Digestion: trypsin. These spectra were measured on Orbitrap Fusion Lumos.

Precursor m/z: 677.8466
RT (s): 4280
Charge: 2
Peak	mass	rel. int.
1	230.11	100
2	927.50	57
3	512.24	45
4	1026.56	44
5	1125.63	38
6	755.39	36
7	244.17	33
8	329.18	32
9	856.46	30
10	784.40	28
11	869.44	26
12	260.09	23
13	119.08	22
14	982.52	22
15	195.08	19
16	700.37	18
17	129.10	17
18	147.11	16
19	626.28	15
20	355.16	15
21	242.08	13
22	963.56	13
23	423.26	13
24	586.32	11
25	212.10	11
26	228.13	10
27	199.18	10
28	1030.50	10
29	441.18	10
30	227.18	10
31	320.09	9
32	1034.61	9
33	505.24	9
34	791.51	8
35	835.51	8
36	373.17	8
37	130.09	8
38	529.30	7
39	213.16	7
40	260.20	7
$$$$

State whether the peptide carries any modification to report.
Negative.

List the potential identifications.
DGSIINPEGIDPK, 99%

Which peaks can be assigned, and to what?
m/z 147.11: y1
m/z 244.17: y2
m/z 529.30: y5
m/z 755.39: y7
m/z 869.44: y8
m/z 982.52: y9
m/z 260.09: b3
m/z 373.17: b4
m/z 129.10: y1-H2O
m/z 130.09: y1-NH3
m/z 242.08: b3-H2O
m/z 355.16: b4-H2O
m/z 512.24: internal PEGID
Apparently also in the isolation window: TQVVAGVNYYLK, charge 2, m/z 677.87; its peaks: b2 230.11, y2 260.20, b3 329.18, y3 423.26, y4 586.32, y5 700.37, y7 856.46, y8 927.50, y9 1026.56, y10 1125.63